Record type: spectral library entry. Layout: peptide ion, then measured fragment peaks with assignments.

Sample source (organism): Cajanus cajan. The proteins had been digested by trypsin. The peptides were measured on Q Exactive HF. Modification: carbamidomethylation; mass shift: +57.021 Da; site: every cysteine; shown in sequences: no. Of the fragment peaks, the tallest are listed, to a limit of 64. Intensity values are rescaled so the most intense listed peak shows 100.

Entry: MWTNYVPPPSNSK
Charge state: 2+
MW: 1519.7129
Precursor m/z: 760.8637
│ ProductMz │ rel_int │ assignment │
│ 136.076 │ 5 │ imm(Y) │
│ 143.081 │ 7 │  │
│ 147.113 │ 4 │ y1 │
│ 169.060 │ 4 │  │
│ 169.097 │ 5 │  │
│ 175.119 │ 8 │  │
│ 186.088 │ 6 │  │
│ 188.091 │ 4 │  │
│ 216.098 │ 4 │  │
│ 224.223 │ 37 │  │
│ 224.237 │ 8 │  │
│ 226.118 │ 8 │  │
│ 241.075 │ 4 │  │
│ 257.125 │ 21 │  │
│ 260.628 │ 4 │  │
│ 278.113 │ 5 │  │
│ 290.132 │ 7 │ a2 │
│ 294.181 │ 6 │ int. VPP │
│ 302.577 │ 8 │  │
│ 305.182 │ 9 │  │
│ 318.126 │ 6 │ b2 │
│ 326.146 │ 5 │  │
│ 328.163 │ 6 │  │
│ 339.203 │ 8 │  │
│ 379.162 │ 4 │ int. TNY │
│ 397.182 │ 5 │  │
│ 398.169 │ 5 │  │
│ 425.262 │ 7 │  │
│ 438.271 │ 6 │  │
│ 496.251 │ 6 │  │
│ 517.337 │ 6 │  │
│ 532.270 │ 8 │ y5 │
│ 611.319 │ 5 │ y6-H2O │
│ 629.324 │ 41 │ y6 │
│ 708.373 │ 8 │ y7-H2O │
│ 726.379 │ 100 │ y7 │
│ 742.448 │ 35 │  │
│ 825.448 │ 17 │ y8 │
│ 843.496 │ 6 │  │
│ 884.410 │ 6 │  │
│ 892.454 │ 5 │  │
│ 988.531 │ 5 │  │
│ 1006.556 │ 22 │  │
│ 1105.623 │ 6 │  │
│ 1192.664 │ 9 │  │
│ 1322.656 │ 14 │  │
END
Probability correct: 99%

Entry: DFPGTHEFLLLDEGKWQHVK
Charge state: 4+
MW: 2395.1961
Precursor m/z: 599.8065
│ ProductMz │ rel_int │ assignment │
│ 130.065 │ 12 │  │
│ 130.086 │ 8 │ y1-NH3 │
│ 147.113 │ 9 │ y1 │
│ 172.076 │ 9 │  │
│ 175.087 │ 22 │  │
│ 183.149 │ 9 │  │
│ 186.123 │ 5 │ int. GK │
│ 190.086 │ 7 │  │
│ 199.181 │ 5 │  │
│ 211.144 │ 8 │  │
│ 217.097 │ 10 │  │
│ 235.108 │ 100 │ a2 │
│ 237.135 │ 6 │ int. HV │
│ 246.181 │ 8 │ y2 │
│ 256.129 │ 4 │ int. PGT │
│ 263.102 │ 7 │ b2 │
│ 321.154 │ 5 │  │
│ 335.153 │ 5 │  │
│ 365.193 │ 5 │ int. QHV │
│ 377.698 │ 8 │  │
│ 383.240 │ 9 │ y3 │
│ 391.695 │ 6 │  │
│ 393.188 │ 6 │ int. PGTH │
│ 441.752 │ 7 │ y7++ │
│ 452.205 │ 4 │ int. WQH │
│ 494.273 │ 4 │ y4-NH3 │
│ 497.266 │ 7 │ y8-H2O++ │
│ 506.273 │ 6 │ y8++ │
│ 508.283 │ 7 │  │
│ 511.299 │ 5 │ y4 │
│ 522.230 │ 11 │ int. PGTHE │
│ 541.347 │ 4 │  │
│ 563.785 │ 5 │ y9++ │
│ 589.351 │ 5 │  │
│ 620.328 │ 6 │ y10++ │
│ 640.414 │ 4 │  │
│ 669.299 │ 14 │ int. PGTHEF │
│ 676.869 │ 7 │ y11++ │
│ 697.378 │ 18 │ y5 │
│ 702.433 │ 4 │  │
│ 711.449 │ 5 │  │
│ 712.042 │ 8 │ y18+++ │
│ 733.411 │ 4 │ y12++ │
│ 736.387 │ 4 │  │
│ 754.390 │ 5 │  │
│ 764.372 │ 5 │  │
│ 782.384 │ 25 │  │
│ 874.515 │ 10 │  │
│ 875.518 │ 18 │  │
│ 877.457 │ 4 │  │
│ 881.389 │ 4 │  │
│ 882.494 │ 10 │ y7 │
│ 895.467 │ 16 │  │
│ 918.510 │ 7 │  │
│ 980.455 │ 6 │  │
│ 987.599 │ 4 │  │
│ 988.603 │ 7 │  │
│ 994.488 │ 4 │  │
│ 1008.552 │ 4 │  │
│ 1011.538 │ 7 │ y8 │
│ 1015.562 │ 6 │  │
│ 1123.573 │ 5 │  │
│ 1126.563 │ 17 │ y9 │
│ 1239.651 │ 9 │ y10 │
END
Probability correct: 99%

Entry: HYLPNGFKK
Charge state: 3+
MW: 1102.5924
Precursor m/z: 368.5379
│ ProductMz │ rel_int │ assignment │
│ 130.086 │ 10 │ y1-NH3 │
│ 130.106 │ 2 │  │
│ 136.076 │ 15 │ imm(Y) │
│ 147.113 │ 11 │ y1 │
│ 169.134 │ 9 │  │
│ 172.072 │ 2 │ int. NG │
│ 175.119 │ 5 │  │
│ 177.102 │ 3 │  │
│ 212.103 │ 5 │ int. PN │
│ 217.137 │ 2 │  │
│ 222.856 │ 4 │  │
│ 222.870 │ 3 │  │
│ 228.113 │ 3 │  │
│ 240.153 │ 2 │ y4++ │
│ 249.160 │ 8 │  │
│ 257.092 │ 2 │  │
│ 257.197 │ 3 │ y2-H2O │
│ 258.181 │ 2 │ y2-NH3 │
│ 260.197 │ 2 │  │
│ 273.134 │ 17 │ a2 │
│ 275.208 │ 9 │ y2 │
│ 276.170 │ 5 │ int. FK │
│ 280.147 │ 3 │  │
│ 289.153 │ 2 │  │
│ 290.161 │ 2 │  │
│ 292.129 │ 2 │  │
│ 294.181 │ 3 │  │
│ 301.129 │ 47 │ b2 │
│ 315.182 │ 2 │  │
│ 318.156 │ 2 │  │
│ 319.140 │ 2 │ int. NGF │
│ 331.234 │ 2 │  │
│ 337.187 │ 2 │ y6-NH3++ │
│ 341.218 │ 4 │  │
│ 345.700 │ 1 │ y6++ │
│ 351.202 │ 2 │  │
│ 363.166 │ 2 │  │
│ 371.171 │ 11 │  │
│ 378.192 │ 2 │  │
│ 385.186 │ 2 │  │
│ 388.198 │ 2 │  │
│ 396.203 │ 100 │ b3-H2O │
│ 414.213 │ 39 │ b3 │
│ 422.276 │ 2 │ y3 │
│ 430.208 │ 2 │  │
│ 479.298 │ 15 │ y4 │
│ 489.279 │ 9 │  │
│ 517.351 │ 2 │  │
│ 521.309 │ 2 │  │
│ 531.292 │ 4 │  │
│ 545.273 │ 3 │  │
│ 558.302 │ 2 │  │
│ 561.358 │ 3 │  │
│ 562.299 │ 1 │  │
│ 576.314 │ 8 │ y5-NH3 │
│ 593.339 │ 5 │ y5 │
│ 622.314 │ 5 │  │
│ 632.341 │ 2 │  │
│ 673.368 │ 5 │ y6-NH3 │
│ 690.395 │ 3 │ y6 │
END
Probability correct: 99%

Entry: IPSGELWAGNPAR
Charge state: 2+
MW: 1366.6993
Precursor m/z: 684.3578
│ ProductMz │ rel_int │ assignment │
│ 136.076 │ 20 │  │
│ 141.103 │ 8 │ int. PA-CO │
│ 147.113 │ 3 │  │
│ 157.097 │ 15 │ int. PS-CO │
│ 158.093 │ 15 │ y1-NH3 │
│ 159.092 │ 12 │ imm(W) │
│ 169.097 │ 5 │ int. PA │
│ 175.119 │ 18 │ y1 │
│ 183.150 │ 13 │ a2 │
│ 185.092 │ 19 │ int. PS │
│ 186.088 │ 7 │  │
│ 186.124 │ 12 │  │
│ 195.088 │ 3 │  │
│ 201.124 │ 3 │  │
│ 211.144 │ 10 │ b2 │
│ 214.119 │ 6 │  │
│ 222.034 │ 38 │  │
│ 224.103 │ 6 │ int. PSG-H2O │
│ 240.134 │ 3 │  │
│ 242.114 │ 8 │ int. PSG │
│ 243.109 │ 7 │ int. AGN │
│ 249.160 │ 11 │  │
│ 258.145 │ 6 │  │
│ 272.173 │ 8 │  │
│ 274.104 │ 8 │ int. SGE │
│ 276.155 │ 6 │  │
│ 298.176 │ 3 │ b3 │
│ 300.155 │ 3 │ int. GEL │
│ 325.151 │ 6 │  │
│ 326.183 │ 11 │ y3-NH3 │
│ 334.176 │ 4 │  │
│ 343.162 │ 8 │  │
│ 343.208 │ 15 │ y3 │
│ 359.028 │ 4 │  │
│ 371.156 │ 34 │ int. PSGE │
│ 440.225 │ 3 │ y4-NH3 │
│ 456.245 │ 12 │ a5 │
│ 484.241 │ 27 │ b5 │
│ 514.274 │ 34 │ y5 │
│ 569.333 │ 6 │  │
│ 575.306 │ 3 │  │
│ 585.311 │ 71 │ y6 │
│ 627.816 │ 27 │ y12++ │
│ 642.323 │ 3 │  │
│ 670.323 │ 3 │ int. PSGELW │
│ 722.369 │ 4 │  │
│ 741.360 │ 4 │  │
│ 756.434 │ 4 │  │
│ 771.390 │ 94 │ y7 │
│ 836.412 │ 8 │  │
│ 853.487 │ 10 │  │
│ 884.473 │ 49 │ y8 │
│ 921.463 │ 9 │  │
│ 967.457 │ 7 │  │
│ 1013.516 │ 14 │ y9 │
│ 1021.571 │ 3 │  │
│ 1068.501 │ 8 │  │
│ 1070.538 │ 46 │ y10 │
│ 1091.569 │ 13 │  │
│ 1139.559 │ 3 │ y11-H2O │
│ 1157.571 │ 100 │ y11 │
│ 1167.555 │ 3 │  │
│ 1183.534 │ 7 │  │
│ 1254.619 │ 28 │ y12 │
END
Probability correct: 99%

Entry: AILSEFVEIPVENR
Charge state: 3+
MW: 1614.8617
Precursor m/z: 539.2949
│ ProductMz │ rel_int │ assignment │
│ 136.076 │ 5 │  │
│ 157.133 │ 22 │ a2 │
│ 158.093 │ 2 │ y1-NH3 │
│ 169.134 │ 16 │ int. PV-CO │
│ 175.119 │ 12 │ y1 │
│ 183.113 │ 3 │ int. LS-H2O │
│ 185.129 │ 9 │ b2 │
│ 197.129 │ 8 │ int. PV │
│ 199.071 │ 2 │ int. SE-H2O │
│ 201.123 │ 4 │ int. LS │
│ 209.103 │ 4 │  │
│ 215.139 │ 2 │  │
│ 217.082 │ 5 │ int. SE │
│ 219.149 │ 4 │ int. FV-CO │
│ 229.119 │ 4 │ int. VE │
│ 247.144 │ 2 │ int. FV │
│ 249.124 │ 1 │ int. EF-CO │
│ 255.109 │ 2 │  │
│ 272.135 │ 5 │ y2-NH3 │
│ 277.118 │ 4 │ int. EF │
│ 289.162 │ 19 │ y2 │
│ 298.212 │ 1 │ b3 │
│ 302.551 │ 3 │  │
│ 304.176 │ 2 │  │
│ 307.666 │ 17 │ y5++ │
│ 312.155 │ 5 │ int. LSE-H2O │
│ 314.171 │ 2 │  │
│ 326.171 │ 5 │ int. PVE │
│ 327.174 │ 5 │  │
│ 330.165 │ 1 │ int. LSE │
│ 339.213 │ 2 │  │
│ 346.139 │ 4 │ int. SEF-H2O │
│ 364.149 │ 10 │ int. SEF │
│ 376.187 │ 4 │ int. EFV │
│ 400.192 │ 1 │ y3-H2O │
│ 401.176 │ 2 │ y3-NH3 │
│ 412.263 │ 1 │  │
│ 418.204 │ 15 │ y3 │
│ 445.208 │ 4 │  │
│ 450.246 │ 10 │  │
│ 463.218 │ 1 │ int. SEFV │
│ 477.234 │ 1 │ int. LSEF │
│ 496.277 │ 2 │ b5-H2O │
│ 514.287 │ 2 │ b5 │
│ 516.245 │ 1 │  │
│ 517.273 │ 20 │ y4 │
│ 530.261 │ 1 │  │
│ 548.271 │ 2 │  │
│ 564.314 │ 2 │  │
│ 597.298 │ 8 │ y5-NH3 │
│ 614.326 │ 100 │ y5 │
│ 629.330 │ 2 │  │
│ 643.345 │ 1 │ b6-H2O │
│ 645.290 │ 1 │  │
│ 677.399 │ 3 │  │
│ 678.399 │ 3 │  │
│ 727.410 │ 10 │ y6 │
│ 778.468 │ 2 │  │
│ 838.441 │ 2 │ y7-H2O │
│ 856.449 │ 10 │ y7 │
│ 955.519 │ 5 │ y8 │
│ 969.505 │ 6 │  │
│ 970.505 │ 6 │  │
│ 1102.591 │ 1 │ y9 │
END
Probability correct: 99%